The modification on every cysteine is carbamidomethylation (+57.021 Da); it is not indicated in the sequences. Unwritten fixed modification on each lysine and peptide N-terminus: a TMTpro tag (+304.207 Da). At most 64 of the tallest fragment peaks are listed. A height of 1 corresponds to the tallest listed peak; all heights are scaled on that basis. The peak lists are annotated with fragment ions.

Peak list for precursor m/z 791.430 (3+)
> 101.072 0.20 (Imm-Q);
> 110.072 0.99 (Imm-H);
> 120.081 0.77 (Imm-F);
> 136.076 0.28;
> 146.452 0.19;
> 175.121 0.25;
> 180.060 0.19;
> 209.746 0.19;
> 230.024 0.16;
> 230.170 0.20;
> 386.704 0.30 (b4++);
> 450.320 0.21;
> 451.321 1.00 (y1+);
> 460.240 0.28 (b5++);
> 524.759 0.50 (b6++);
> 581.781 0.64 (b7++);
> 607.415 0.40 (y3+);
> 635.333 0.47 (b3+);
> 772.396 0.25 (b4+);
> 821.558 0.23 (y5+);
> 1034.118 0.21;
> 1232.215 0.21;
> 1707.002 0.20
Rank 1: DSQHFENFLETIGVK, high
Modifications: only the fixed ones; Formula: C95[13C]14H168N22[15N]4O32; Explained intensity: 72%; Bonds covered: 8 of 14; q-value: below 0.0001; From protein: Cerebral cavernous malformations protein 2 homolog (Ccm2, Q8K2Y9); Residues: 370-384; Organism: Mus musculus; Measured neutral mass: 2371.268 Da; Residues whose order the peaks leave open: D1-Q3, F8-E10, T11-I12, G13-V14

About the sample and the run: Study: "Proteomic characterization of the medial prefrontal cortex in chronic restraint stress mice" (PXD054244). The origin of the sample is Mus musculus. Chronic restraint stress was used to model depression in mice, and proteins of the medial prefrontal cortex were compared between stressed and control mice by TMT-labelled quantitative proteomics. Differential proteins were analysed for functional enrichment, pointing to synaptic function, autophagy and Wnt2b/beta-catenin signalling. Sample details: material: medial prefrontal cortex. Digested with trypsin. The measurements were made on Orbitrap Fusion Lumos.